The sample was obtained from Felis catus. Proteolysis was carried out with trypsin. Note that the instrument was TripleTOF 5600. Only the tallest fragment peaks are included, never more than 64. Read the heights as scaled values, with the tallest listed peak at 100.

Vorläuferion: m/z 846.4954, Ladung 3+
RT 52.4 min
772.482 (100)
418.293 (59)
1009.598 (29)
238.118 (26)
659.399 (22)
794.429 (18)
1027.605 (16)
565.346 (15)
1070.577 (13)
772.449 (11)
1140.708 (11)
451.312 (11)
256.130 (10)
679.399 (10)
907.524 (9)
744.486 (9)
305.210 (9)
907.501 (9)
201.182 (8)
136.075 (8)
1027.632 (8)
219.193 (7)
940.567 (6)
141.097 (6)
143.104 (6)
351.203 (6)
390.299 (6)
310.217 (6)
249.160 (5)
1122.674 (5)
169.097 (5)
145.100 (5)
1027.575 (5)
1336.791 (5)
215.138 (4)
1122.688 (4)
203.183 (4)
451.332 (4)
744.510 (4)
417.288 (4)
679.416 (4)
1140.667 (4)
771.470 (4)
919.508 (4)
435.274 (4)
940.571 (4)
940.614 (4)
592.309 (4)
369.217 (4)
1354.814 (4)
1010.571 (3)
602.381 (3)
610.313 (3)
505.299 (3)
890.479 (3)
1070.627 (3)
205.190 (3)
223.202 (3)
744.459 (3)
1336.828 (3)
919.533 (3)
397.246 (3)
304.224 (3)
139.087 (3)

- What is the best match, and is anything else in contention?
  (itraq8)-LPSGLPASLLTLYLDNNK(itraq8)
Conf.: 0.99

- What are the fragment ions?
    772.48 b5
  418.29 b1
  1009.60 b8-H2O
  238.12 int(PAS-H2O)
  659.40 b4
  794.43 y4
  1027.61 b8
  1070.58 y6
  451.31 y1
  256.13 int(PAS)
  679.40 y3
  907.52 y5
  744.49 a5
  305.21 intact tag
  136.08 imm Y
  390.30 a1
  169.10 int(PA)
  215.14 int(LT)
  1122.69 b9-H2O
  1140.67 b9
  940.57 b7
  1354.81 b11
  602.38 b3
  890.48 y5-NH3
  1336.83 b11-H2O

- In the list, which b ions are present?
  b1, b3, b4, b5, b7, b8, b9 and b11.

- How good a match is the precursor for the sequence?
  The error is -3.2 ppm, given a calculated m/z of 846.4981.

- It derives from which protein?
  Lumican (LUM, A0ABI7X631), residues 200 to 217.